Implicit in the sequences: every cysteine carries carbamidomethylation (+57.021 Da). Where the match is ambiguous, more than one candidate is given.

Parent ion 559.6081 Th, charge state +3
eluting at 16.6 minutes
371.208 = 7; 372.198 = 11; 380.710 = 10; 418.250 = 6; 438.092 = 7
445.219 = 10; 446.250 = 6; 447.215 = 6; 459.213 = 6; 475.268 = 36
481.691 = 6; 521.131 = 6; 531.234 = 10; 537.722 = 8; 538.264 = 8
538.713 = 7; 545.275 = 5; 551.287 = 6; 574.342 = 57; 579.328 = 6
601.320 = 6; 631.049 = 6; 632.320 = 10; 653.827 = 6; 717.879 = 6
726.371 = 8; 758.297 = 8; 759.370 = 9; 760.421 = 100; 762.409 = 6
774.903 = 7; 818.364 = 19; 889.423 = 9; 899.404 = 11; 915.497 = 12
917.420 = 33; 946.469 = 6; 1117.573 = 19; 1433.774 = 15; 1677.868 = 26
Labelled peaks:
371.21  b4
372.20  y6-NH3++
380.71  y6++
418.25  y3
459.21  b9++
475.27  y4
531.23  b5
574.34  y5
653.83  y11++
717.88  y12++
760.42  y6
774.90  y13++
818.36  b8
899.40  b9-H2O
917.42  b9
Possible sequences:
- AGNKCETGVWVGDRK | 90%
Formula: C70H113N23O23S | Calculated mass: 1675.8100 Da | Precursor mass error: -4.5 ppm | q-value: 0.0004 | Protein match: Octanoyltransferase LIP2, mitochondrial (LIP2, Q9SXP7) | Organism: Arabidopsis thaliana | Observed mass: 1675.802 Da | Stretches of unproven order: A1-G2, E6-G8, D13-K15

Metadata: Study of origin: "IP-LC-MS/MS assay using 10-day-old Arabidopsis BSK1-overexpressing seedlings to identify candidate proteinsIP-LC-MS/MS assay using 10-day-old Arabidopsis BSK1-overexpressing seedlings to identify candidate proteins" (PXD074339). Organism of origin: Arabidopsis thaliana. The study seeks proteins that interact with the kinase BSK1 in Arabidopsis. Sample details: material: seedlings; time: 10 days; extract: anti-GFP immunoprecipitation. Protease: trypsin. These are CID spectra acquired on timsTOF Pro.